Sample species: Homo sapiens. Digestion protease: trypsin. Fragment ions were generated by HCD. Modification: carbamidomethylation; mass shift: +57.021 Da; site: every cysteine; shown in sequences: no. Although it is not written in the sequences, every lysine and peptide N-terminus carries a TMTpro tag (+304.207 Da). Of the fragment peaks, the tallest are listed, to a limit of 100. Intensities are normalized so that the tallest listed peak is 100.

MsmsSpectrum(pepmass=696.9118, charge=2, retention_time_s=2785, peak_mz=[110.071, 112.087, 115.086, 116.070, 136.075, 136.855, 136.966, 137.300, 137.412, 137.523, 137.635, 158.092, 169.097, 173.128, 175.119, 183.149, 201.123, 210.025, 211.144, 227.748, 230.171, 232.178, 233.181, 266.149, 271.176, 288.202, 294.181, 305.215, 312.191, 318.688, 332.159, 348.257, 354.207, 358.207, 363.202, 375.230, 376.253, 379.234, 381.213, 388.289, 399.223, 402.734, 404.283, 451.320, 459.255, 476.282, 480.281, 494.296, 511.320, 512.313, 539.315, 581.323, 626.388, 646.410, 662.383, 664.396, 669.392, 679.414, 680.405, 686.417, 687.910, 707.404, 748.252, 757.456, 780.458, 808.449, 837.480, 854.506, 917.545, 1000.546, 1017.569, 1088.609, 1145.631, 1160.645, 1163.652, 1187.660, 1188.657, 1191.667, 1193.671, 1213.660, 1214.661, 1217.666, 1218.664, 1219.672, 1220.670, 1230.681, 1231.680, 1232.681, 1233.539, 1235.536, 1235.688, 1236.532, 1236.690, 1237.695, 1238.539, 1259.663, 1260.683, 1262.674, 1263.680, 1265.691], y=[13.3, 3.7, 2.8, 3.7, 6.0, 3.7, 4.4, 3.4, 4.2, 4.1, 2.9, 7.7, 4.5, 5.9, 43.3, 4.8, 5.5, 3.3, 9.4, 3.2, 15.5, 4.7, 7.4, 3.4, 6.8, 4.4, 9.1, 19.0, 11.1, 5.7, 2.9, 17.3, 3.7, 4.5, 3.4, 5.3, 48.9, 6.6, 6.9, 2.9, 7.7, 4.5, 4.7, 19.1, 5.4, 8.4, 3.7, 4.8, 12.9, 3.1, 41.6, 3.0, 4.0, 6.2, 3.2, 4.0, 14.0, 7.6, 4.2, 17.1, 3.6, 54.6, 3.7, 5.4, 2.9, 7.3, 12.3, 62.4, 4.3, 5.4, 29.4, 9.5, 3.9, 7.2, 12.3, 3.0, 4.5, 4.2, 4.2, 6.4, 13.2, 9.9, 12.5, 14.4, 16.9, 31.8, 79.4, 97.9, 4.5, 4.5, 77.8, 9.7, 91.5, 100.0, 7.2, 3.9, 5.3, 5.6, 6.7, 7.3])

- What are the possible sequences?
  AYPAPLTSIR
Chance of being right: 0.99

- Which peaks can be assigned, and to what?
  112.087 immonium R-NH3
136.075 immonium Y
158.092 y1-NH3
175.119 y1
266.149 PAP internal
271.176 y2-NH3
288.202 y2
294.181 PLT-H2O internal
305.215 cleaved tag
312.191 PLT internal
332.159 YPA internal
348.257 a1
358.207 y3-NH3
375.230 y3
376.253 b1
379.234 y7^2
399.223 PLTS internal
459.255 y4-NH3
476.282 y4
480.281 PAPLT internal
511.320 a2
539.315 b2
669.392 y6-NH3
686.417 y6
687.910 prec-H2O^2
707.404 b4
757.456 y7
837.480 y8-NH3
854.506 y8
917.545 b6
1000.546 y9-NH3
1017.569 y9

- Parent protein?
  Zinc finger FYVE domain-containing protein 16 (ZFYVE16, Q7Z3T8), residues 1203 to 1212.

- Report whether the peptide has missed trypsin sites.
  None were missed.